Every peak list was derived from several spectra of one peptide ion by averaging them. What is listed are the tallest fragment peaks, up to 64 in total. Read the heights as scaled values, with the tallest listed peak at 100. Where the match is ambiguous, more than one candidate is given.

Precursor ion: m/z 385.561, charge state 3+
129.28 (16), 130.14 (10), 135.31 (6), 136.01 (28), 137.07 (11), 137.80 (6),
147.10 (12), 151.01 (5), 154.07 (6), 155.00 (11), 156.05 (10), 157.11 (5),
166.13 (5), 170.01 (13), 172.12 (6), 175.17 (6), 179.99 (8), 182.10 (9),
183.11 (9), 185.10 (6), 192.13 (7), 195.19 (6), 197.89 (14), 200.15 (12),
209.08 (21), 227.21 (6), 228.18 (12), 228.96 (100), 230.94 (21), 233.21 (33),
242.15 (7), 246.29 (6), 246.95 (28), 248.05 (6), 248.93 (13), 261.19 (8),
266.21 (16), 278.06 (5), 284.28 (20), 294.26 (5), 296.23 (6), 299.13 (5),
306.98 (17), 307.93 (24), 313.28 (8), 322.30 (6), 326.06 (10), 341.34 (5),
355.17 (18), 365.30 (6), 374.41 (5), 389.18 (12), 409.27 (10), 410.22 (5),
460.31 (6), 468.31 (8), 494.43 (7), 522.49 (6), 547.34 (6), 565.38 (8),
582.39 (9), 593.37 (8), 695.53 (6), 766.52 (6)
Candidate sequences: {"FIQALNIAHK": "99%"}
Modified residues: none
Molecular formula: C54H87N15O13
Calculated mass: 1153.6608 Da
Bond coverage: 8 of 9
Order not shown by the fragments: F1-I2
Peak identities: a2 233.21, y2 284.28, y3 355.17, y2-H2O 266.21, b3 389.18, y1 147.10, y5 582.39, y4 468.31, b2 261.19, b4 460.31, y7 766.52, y6 695.53

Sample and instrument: The sample derives from Zea mays. Method used for fragmentation: HCD. The fragment scans are low resolution (about ±0.5 m/z).